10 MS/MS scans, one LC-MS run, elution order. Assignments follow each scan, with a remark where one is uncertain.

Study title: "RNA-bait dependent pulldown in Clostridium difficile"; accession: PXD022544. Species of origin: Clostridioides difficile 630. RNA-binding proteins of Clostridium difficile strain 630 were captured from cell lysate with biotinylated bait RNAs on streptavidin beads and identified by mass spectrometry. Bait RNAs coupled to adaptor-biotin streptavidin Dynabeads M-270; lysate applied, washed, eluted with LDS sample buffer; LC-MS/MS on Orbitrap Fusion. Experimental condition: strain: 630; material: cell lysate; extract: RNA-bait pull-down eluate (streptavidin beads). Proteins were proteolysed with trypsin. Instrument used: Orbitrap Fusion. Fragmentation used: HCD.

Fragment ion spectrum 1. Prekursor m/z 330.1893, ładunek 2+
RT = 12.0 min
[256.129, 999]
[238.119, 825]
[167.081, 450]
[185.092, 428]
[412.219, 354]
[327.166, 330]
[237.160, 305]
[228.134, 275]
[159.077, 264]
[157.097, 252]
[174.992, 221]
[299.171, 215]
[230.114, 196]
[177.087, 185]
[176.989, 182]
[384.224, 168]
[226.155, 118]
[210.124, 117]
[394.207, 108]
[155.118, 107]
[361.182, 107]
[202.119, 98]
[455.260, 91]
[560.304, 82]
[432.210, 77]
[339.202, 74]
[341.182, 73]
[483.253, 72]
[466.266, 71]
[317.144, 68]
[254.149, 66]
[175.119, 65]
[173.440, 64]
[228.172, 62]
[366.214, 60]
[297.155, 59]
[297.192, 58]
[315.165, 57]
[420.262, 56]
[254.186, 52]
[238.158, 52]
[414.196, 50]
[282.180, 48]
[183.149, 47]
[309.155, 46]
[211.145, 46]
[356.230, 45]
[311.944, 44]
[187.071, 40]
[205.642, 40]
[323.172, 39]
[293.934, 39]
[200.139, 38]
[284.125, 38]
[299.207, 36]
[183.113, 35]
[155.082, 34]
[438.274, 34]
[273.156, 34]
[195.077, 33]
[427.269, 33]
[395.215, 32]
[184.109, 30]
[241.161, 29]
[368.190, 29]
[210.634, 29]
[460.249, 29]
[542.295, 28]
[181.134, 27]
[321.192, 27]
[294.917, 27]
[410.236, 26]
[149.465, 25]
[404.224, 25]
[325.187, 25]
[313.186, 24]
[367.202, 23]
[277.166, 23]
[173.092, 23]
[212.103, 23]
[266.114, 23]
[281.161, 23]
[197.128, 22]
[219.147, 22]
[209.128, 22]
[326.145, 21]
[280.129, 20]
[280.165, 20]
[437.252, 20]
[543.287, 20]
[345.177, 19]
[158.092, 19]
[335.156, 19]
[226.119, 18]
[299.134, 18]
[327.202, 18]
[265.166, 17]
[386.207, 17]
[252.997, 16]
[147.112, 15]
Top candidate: not identified

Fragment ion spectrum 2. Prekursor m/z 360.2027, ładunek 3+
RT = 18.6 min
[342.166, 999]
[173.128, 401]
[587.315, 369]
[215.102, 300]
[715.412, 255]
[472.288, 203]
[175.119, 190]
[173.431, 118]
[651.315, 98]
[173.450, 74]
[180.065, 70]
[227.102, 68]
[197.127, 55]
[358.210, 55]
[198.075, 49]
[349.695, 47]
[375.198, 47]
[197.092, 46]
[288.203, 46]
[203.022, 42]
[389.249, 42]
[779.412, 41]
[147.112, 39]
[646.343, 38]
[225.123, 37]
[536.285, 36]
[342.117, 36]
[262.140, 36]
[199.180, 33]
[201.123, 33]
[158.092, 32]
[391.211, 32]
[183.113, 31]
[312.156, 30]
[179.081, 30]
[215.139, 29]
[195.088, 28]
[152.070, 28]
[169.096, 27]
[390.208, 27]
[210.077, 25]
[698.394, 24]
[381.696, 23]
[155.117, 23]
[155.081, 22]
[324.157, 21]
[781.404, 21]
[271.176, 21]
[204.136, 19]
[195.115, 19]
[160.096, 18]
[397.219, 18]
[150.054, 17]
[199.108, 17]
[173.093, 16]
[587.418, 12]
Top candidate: VTVKDM[Oxidation]TLR
Estimated probability: 99%
Next best: none
Peak labels: 158.09 -> y(1)-NH3, 173.13 -> a(2), 175.12 -> y(1), 183.11 -> b(2)-H2O, 201.12 -> b(2), 271.18 -> y(2)-NH3, 288.20 -> y(2), 358.21 -> y(6)-CH4SO++, 381.70 -> y(6)-NH3++, 389.25 -> y(3), 390.21 -> y(6)++, 472.29 -> y(4)-CH4SO, 536.29 -> y(4), 587.32 -> y(5)-CH4SO, 651.32 -> y(5), 715.41 -> y(6)-CH4SO, 779.41 -> y(6)

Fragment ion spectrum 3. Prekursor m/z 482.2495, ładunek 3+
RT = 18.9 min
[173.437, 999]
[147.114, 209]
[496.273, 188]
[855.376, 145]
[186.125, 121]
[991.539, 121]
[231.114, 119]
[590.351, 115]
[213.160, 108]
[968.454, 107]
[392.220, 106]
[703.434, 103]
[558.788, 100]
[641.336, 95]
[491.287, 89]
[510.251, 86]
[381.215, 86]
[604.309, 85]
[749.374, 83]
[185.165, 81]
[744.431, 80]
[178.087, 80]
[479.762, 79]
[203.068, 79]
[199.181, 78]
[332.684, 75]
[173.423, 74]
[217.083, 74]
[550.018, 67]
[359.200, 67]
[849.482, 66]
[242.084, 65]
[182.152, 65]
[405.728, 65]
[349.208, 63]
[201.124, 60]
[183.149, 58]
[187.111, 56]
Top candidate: YKGKIEESEFSK
Estimated probability: 90%
Next best: none
Peak labels: 147.11 -> y(1), 381.22 -> y(3), 510.25 -> y(4), 641.34 -> y(11)++, 855.38 -> y(7), 968.45 -> y(8)

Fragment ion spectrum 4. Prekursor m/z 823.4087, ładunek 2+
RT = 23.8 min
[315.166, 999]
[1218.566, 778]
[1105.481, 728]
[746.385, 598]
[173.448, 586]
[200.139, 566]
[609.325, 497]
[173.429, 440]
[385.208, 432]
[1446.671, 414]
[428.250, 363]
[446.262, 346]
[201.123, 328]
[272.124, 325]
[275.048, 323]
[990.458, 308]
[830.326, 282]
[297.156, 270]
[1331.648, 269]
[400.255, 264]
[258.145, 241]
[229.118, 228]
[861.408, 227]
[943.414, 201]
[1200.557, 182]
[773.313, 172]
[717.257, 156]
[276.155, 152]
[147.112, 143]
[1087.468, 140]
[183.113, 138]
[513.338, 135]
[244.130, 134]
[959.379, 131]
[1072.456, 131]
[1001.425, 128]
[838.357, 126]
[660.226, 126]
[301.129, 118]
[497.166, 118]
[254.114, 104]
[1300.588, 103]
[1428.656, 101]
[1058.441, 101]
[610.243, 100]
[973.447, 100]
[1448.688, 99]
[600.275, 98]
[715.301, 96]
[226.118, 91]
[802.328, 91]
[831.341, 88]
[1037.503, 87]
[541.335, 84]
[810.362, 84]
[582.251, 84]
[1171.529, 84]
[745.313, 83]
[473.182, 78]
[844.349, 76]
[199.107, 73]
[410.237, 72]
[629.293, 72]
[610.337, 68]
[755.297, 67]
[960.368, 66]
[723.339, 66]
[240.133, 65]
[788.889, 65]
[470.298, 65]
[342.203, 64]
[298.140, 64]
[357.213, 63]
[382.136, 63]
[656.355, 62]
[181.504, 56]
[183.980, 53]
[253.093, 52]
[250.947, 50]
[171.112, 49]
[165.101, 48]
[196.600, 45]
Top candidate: AKDILDEDHYGLEK
Estimated probability: 99%
Next best: none
Peak labels: 147.11 -> y(1), 171.11 -> int(GL), 183.11 -> b(2)-NH3, 200.14 -> b(2), 201.12 -> int(DI-CO), 229.12 -> int(DI), 244.13 -> int(KD), 253.09 -> int(DH), 258.15 -> y(2)-H2O, 276.16 -> y(2), 297.16 -> b(3)-H2O, 298.14 -> b(3)-NH3, 301.13 -> int(HY), 315.17 -> b(3), 342.20 -> int(DIL), 357.21 -> int(KDI), 382.14 -> int(EDH), 400.26 -> a(4), 410.24 -> b(4)-H2O, 428.25 -> b(4), 446.26 -> y(4), 470.30 -> int(KDIL), 473.18 -> int(DHYG), 497.17 -> int(DEDH), 513.34 -> a(5), 541.34 -> b(5), 609.33 -> y(5), 629.29 -> b(11)++, 656.36 -> b(6), 746.39 -> y(6), 861.41 -> y(7), 990.46 -> y(8), 1037.50 -> b(9), 1087.47 -> y(9)-H2O, 1105.48 -> y(9), 1200.56 -> b(10), 1218.57 -> y(10), 1331.65 -> y(11), 1428.66 -> y(12)-H2O, 1446.67 -> y(12)

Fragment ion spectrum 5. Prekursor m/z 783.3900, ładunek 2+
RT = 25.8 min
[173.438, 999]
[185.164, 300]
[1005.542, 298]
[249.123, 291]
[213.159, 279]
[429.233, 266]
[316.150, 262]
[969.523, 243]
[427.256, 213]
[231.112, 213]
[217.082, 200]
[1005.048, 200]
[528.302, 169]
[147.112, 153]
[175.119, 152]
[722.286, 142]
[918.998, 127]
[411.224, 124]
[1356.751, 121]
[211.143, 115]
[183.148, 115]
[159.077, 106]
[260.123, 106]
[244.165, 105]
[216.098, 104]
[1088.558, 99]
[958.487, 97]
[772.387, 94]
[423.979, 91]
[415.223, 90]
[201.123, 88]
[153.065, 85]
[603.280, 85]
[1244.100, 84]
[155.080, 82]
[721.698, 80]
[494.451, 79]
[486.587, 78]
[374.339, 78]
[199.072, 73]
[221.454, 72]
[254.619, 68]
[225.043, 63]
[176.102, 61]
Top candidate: none found

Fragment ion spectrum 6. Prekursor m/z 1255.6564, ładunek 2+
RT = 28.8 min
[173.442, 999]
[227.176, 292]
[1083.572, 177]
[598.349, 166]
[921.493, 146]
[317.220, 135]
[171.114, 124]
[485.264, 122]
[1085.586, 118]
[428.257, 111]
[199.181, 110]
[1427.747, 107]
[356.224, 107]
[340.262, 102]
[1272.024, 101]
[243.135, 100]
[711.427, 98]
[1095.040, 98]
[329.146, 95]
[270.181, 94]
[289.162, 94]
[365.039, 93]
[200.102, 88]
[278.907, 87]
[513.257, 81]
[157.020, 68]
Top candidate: LLLEELKEDEKSPYTNYQIGK
Estimated probability: 90%
Next best: none
Peak labels: 199.18 -> a(2), 227.18 -> b(2), 317.22 -> y(3), 340.26 -> b(3), 428.26 -> y(4)-NH3, 485.26 -> int(LLEE), 598.35 -> b(5), 711.43 -> b(6)

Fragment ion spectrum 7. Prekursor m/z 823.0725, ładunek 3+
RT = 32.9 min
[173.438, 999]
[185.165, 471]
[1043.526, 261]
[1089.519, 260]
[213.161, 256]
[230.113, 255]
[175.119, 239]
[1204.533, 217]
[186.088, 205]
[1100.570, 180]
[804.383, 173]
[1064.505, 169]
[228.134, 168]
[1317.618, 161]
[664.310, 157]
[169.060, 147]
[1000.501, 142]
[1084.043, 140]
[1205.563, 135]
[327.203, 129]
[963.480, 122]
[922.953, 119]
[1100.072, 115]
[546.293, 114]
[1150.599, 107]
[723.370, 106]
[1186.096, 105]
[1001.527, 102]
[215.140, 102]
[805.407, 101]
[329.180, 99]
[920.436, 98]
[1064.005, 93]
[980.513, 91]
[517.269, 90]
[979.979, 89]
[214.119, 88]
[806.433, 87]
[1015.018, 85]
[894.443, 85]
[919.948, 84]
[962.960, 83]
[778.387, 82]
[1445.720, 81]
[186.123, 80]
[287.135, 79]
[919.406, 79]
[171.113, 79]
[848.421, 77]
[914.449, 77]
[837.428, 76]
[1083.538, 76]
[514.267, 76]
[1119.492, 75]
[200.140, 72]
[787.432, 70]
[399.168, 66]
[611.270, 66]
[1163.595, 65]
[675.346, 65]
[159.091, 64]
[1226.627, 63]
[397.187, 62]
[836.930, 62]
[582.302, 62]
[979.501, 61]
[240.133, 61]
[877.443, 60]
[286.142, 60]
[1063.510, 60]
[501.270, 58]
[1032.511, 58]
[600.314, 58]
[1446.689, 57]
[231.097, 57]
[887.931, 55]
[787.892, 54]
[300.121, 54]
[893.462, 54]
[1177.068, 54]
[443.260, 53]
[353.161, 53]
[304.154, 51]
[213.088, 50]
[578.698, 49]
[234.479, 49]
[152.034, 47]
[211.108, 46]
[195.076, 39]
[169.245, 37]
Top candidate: VIETWTETTDKVTDALM[Oxidation]GGLDR
Estimated probability: 90%
Next best: none
Peak labels: 159.09 -> immonium W, 175.12 -> y(1), 185.17 -> a(2), 213.16 -> b(2), 228.13 -> int(GGL), 286.14 -> int(GLD), 517.27 -> y(5), 600.31 -> y(6)-CH4SO, 664.31 -> y(6), 848.42 -> y(8), 893.46 -> b(16)-H2O++, 919.95 -> y(17)++, 1000.50 -> y(10)-CH4SO, 1063.51 -> y(19)++, 1064.01 -> y(19)++ iso1, 1064.51 -> y(10), 1089.52 -> b(20)++, 1163.60 -> y(11)

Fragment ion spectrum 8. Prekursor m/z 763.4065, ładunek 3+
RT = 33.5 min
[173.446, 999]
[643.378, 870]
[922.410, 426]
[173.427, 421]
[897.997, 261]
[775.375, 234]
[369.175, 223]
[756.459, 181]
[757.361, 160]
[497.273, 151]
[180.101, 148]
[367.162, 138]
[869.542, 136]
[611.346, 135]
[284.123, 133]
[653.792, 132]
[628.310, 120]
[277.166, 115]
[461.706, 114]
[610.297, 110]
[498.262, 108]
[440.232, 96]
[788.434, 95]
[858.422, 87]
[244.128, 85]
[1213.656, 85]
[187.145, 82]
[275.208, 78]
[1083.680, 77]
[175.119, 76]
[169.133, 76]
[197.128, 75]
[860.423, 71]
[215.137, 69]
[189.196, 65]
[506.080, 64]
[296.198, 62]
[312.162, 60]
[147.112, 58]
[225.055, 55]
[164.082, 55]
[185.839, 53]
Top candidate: YLYSTFM[Oxidation]PADTLLIPGVDKK
Estimated probability: 90%
Next best: none
Peak labels: 147.11 -> y(1), 275.21 -> y(2), 284.12 -> int(PAD), 369.18 -> int(PGVD), 497.27 -> int(PGVDK), 610.30 -> b(5)-H2O, 628.31 -> b(5), 643.38 -> y(6), 756.46 -> y(7), 757.36 -> b(6)-H2O, 775.38 -> b(6), 869.54 -> y(8), 922.41 -> b(7), 1083.68 -> y(10)

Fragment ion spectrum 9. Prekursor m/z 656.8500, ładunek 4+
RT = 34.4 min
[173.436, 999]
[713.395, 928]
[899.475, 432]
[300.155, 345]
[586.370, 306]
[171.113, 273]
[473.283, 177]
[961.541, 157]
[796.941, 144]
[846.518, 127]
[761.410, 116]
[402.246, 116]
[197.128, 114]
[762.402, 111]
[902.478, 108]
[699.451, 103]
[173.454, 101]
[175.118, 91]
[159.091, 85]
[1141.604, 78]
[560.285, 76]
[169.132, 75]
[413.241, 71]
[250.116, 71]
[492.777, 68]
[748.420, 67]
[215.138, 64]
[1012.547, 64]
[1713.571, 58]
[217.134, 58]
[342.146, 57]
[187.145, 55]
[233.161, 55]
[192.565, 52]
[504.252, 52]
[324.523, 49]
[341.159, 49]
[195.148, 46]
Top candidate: NPFTLDSKEPTASFKDFILAQVR
Estimated probability: 90%
Next best: none
Peak labels: 175.12 -> y(1), 341.16 -> b(3)-H2O, 342.15 -> b(3)-NH3, 402.25 -> y(3), 473.28 -> y(4), 586.37 -> y(5), 699.45 -> y(6), 748.42 -> y(13)++, 796.94 -> y(14)++, 846.52 -> y(7), 961.54 -> y(8)

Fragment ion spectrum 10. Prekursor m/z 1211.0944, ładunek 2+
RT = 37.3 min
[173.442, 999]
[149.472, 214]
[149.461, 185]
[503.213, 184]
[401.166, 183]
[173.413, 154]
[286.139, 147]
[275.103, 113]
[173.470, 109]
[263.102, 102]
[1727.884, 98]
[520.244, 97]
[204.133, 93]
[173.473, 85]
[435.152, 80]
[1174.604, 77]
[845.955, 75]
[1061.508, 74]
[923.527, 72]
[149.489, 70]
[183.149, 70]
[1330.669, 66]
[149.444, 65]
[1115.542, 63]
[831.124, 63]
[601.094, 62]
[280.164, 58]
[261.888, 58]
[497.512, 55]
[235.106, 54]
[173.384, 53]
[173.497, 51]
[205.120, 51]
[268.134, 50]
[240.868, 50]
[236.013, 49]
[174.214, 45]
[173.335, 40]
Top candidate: DGIDFFPLSVDYEEKLYSVGK
Estimated probability: 90%
Next best: none
Peak labels: 204.13 -> y(2), 268.13 -> b(3)-H2O, 286.14 -> b(3), 401.17 -> b(4), 923.53 -> y(8), 1330.67 -> y(11)